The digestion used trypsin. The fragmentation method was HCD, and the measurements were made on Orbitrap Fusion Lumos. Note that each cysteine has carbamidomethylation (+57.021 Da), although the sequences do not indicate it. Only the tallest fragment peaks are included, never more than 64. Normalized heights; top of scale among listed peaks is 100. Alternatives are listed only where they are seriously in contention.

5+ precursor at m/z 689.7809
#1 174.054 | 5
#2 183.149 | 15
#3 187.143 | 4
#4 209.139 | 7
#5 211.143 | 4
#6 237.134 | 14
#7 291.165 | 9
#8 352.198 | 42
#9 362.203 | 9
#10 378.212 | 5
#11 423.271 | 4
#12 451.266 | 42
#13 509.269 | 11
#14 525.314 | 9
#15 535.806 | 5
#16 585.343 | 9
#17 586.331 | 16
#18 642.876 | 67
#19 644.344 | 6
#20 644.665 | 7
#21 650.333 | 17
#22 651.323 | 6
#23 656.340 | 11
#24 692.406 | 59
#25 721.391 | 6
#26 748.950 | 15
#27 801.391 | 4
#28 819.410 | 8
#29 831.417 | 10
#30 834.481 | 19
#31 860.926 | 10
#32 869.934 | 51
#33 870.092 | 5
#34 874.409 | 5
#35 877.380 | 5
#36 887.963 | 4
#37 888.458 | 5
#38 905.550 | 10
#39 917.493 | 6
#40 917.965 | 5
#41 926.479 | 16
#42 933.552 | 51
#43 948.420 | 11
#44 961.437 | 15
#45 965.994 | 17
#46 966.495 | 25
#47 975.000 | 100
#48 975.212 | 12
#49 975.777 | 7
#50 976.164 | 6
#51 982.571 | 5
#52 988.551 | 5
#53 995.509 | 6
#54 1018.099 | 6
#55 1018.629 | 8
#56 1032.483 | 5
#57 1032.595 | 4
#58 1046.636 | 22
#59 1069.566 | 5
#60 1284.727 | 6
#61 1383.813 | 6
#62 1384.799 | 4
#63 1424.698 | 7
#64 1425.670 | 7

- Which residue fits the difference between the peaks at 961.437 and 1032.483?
  Measured gap 71.046 versus residue mass 71.037: a match to alanine (A).

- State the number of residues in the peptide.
  A total of 32 residues.

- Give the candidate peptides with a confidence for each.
  * TIHVPAGRPIELVIPITGRPPPTASW[+31.9898]FFAGSK [0.90]

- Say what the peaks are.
  291.165 is y(3); 362.203 is y(4); 509.269 is y(5); 656.340 is y(6); 874.409 is y(7); 961.437 is y(8); 1032.483 is y(9); 1424.698 is y(13); 819.410 is y(15)²⁺; 869.934 is y(16)²⁺; 926.479 is y(17)²⁺; 975.000 is y(18)²⁺; 650.333 is y(18)³⁺; 352.198 is b(3); 451.266 is b(4); 586.331 is b(11)²⁺; 1284.727 is b(12); 642.876 is b(12)²⁺; 1383.813 is b(13); 692.406 is b(13)²⁺; 748.950 is b(14)²⁺; 860.926 is y(16)-H2O²⁺; 917.965 is y(17)-NH3²⁺; 965.994 is y(18)-H2O²⁺; 966.495 is y(18)-NH3²⁺; 187.143 is a(2); 423.271 is a(4); 183.149 is internal PI-CO; 209.139 is internal HV-CO; 211.143 is internal PI; 237.134 is internal HV; 525.314 is internal PITGR